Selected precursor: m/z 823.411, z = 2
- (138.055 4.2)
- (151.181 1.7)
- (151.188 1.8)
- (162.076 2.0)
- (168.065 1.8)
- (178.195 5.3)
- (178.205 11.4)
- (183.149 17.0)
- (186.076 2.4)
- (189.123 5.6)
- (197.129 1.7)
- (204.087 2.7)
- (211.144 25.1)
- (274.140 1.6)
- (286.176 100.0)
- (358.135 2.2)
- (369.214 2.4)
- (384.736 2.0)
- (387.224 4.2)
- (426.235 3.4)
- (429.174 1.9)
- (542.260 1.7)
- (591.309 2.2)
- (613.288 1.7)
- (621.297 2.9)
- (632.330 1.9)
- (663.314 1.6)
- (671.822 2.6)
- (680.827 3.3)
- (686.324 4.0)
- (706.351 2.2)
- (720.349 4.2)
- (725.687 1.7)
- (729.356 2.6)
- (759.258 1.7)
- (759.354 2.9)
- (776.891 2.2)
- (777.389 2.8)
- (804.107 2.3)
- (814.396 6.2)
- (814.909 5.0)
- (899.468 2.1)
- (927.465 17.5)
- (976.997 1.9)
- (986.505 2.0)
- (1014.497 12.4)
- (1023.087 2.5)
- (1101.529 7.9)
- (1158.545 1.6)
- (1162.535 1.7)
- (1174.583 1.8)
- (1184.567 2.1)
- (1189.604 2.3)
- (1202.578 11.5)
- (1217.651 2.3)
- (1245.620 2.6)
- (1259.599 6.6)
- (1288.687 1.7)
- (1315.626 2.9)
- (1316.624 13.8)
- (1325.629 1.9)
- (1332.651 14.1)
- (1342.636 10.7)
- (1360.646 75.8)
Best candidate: DNQATRQLSSTGTPLG
How sure: 99%
Other possibilities: nothing close
Bonds covered: 10 of 15
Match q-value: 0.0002
Measured neutral mass: 1644.807 Da
Stretches of unproven order: D1-Q3, T5-R6, Q7-L8, L15-G16
Peak annotations: internal-PL-CO (183.149), y2 (189.123), internal-PL (211.144), y3 (286.176), b3 (358.135), y4-H2O (369.214), y4 (387.224), y5-H2O (426.235), b4 (429.174), b10-H2O++ (542.260), b12-H2O++ (621.297), y7 (632.330), b13-H2O++ (671.822), b13++ (680.827), b6 (686.324), b14-H2O++ (720.349), b14++ (729.356), b15-H2O++ (776.891), b15-NH3++ (777.389), a8 (899.468), b8 (927.465), a9 (986.505), b9 (1014.497), b10 (1101.529), a11 (1174.583), b11-H2O (1184.567), b11 (1202.578), y12 (1217.651), b12 (1259.599), y13 (1288.687), a13 (1332.651), b13-H2O (1342.636), b13 (1360.646)

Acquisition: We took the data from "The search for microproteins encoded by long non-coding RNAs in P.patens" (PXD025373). Species: Physcomitrium patens. Sample conditions: material: gametophore; extract: endogenous peptides. Prep note: protease digestion skipped. Fragment spectra were generated by HCD and measured on Q Exactive HF.